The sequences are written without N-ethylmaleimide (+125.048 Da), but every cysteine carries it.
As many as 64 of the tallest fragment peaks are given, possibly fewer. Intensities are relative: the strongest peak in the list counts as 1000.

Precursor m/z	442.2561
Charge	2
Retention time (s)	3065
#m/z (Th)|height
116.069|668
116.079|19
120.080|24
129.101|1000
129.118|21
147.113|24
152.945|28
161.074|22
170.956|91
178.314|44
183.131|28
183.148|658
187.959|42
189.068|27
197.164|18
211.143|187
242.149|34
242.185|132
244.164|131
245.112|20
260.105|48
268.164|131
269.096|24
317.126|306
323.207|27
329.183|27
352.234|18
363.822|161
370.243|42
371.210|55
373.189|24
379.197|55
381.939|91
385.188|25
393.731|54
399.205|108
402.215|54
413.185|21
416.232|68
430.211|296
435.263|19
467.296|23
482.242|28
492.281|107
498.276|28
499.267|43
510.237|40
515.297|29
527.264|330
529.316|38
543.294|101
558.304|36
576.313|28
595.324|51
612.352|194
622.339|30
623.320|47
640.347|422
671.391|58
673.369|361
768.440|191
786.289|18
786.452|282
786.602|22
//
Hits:
* PLGMQLKP | 99%
PTMs: none; Calculated monoisotopic mass: 882.4997 Da; Precursor mass error: -2.3 ppm; Share of listed intensity explained: 66%; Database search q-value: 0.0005; Precursor neutral mass: 882.498 Da; Order taken from the database: none
Interpreted peaks: 116.069 y1, 244.164 y2, 673.369 y6, 786.452 y7, 393.731 y7^2, 211.143 b2, 268.164 b3, 399.205 b4, 527.264 b5, 640.347 b6, 768.440 b7, 467.296 y4-H2O, 510.237 b5-NH3, 622.339 b6-H2O, 623.320 b6-NH3, 183.148 a2, 371.210 a4, 499.267 a5, 612.352 a6, 161.074 GM-CO internal, 189.068 GM internal, 242.149 QL internal, 242.185 LK internal, 260.105 MQ internal, 317.126 GMQ internal, 370.243 QLK internal, 373.189 MQL internal, 430.211 LGMQ internal

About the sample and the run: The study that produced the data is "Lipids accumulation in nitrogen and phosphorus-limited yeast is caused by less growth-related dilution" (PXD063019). Organisms in this study: Yarrowia lipolytica and Rhodotorula toruloides. Experimental condition: strain: IFO0880; material: cells; method: label-free data-dependent acquisition, Orbitrap Fusion Lumos. The protease here was trypsin. The technique used to fragment the peptides was HCD.